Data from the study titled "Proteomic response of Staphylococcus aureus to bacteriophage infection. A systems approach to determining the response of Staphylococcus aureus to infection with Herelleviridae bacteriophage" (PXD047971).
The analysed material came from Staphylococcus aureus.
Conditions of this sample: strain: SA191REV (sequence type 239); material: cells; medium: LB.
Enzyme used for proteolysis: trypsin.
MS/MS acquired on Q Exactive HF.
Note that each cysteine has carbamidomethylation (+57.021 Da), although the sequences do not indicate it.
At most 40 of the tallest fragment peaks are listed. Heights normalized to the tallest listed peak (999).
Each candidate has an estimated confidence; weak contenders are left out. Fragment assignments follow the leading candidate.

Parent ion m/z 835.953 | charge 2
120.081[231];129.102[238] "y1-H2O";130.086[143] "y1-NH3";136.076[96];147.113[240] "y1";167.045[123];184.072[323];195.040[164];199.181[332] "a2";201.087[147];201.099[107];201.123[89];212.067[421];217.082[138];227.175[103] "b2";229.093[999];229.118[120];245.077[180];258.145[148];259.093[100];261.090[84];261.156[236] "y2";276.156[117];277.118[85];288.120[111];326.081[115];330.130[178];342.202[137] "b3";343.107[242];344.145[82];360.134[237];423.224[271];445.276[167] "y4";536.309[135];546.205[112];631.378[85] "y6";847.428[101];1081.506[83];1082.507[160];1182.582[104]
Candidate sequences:
  LIDEVNNELSVAINK, probability 0.90
Formula: C72H123N19O26 | Monoisotopic mass: 1669.8887 Da | Intensity explained: 23% | Bonds covered: 6 of 14 | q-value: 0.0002 | Neutral mass: 1669.891 Da | Residues the ladder does not order: E4-L9, S10-V11, A12-I13